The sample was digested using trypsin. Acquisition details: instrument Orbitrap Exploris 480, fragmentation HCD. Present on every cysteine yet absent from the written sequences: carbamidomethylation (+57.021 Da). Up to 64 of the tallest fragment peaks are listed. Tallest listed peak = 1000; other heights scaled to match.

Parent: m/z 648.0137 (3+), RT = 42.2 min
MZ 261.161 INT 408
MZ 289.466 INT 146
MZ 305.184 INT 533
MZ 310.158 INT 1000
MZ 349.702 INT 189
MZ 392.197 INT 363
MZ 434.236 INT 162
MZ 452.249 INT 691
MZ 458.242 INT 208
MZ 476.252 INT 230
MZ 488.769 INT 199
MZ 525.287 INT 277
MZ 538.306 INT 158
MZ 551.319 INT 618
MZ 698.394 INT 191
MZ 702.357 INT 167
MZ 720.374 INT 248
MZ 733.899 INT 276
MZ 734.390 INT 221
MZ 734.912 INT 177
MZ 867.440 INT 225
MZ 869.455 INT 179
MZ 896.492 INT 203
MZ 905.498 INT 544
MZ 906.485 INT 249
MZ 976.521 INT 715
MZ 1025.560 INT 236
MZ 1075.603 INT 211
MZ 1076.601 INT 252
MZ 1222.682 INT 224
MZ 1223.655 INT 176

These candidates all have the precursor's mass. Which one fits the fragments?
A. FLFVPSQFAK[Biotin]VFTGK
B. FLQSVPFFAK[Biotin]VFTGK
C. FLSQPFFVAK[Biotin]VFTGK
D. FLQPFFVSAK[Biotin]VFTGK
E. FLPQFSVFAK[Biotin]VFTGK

C; FLSQPFFVAK[Biotin]VFTGK. Match counts for b and y ions: 7 for A, 9 for B, 14 for C, 7 for D and 9 for E.

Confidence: 90%
Fragment matches:
mz,ion
261.16,b2
305.18,y3
392.20,PFF internal
434.24,y4-H2O
452.25,y4
458.24,b4-H2O
476.25,b4
488.77,y7++
525.29,VAK[Biotin] internal
538.31,y8++
551.32,y5
702.36,b6-H2O
720.37,b6
733.90,y11++
867.44,b7
905.50,y6
976.52,y7
1075.60,y8
1076.60,y8 iso1
1222.68,y9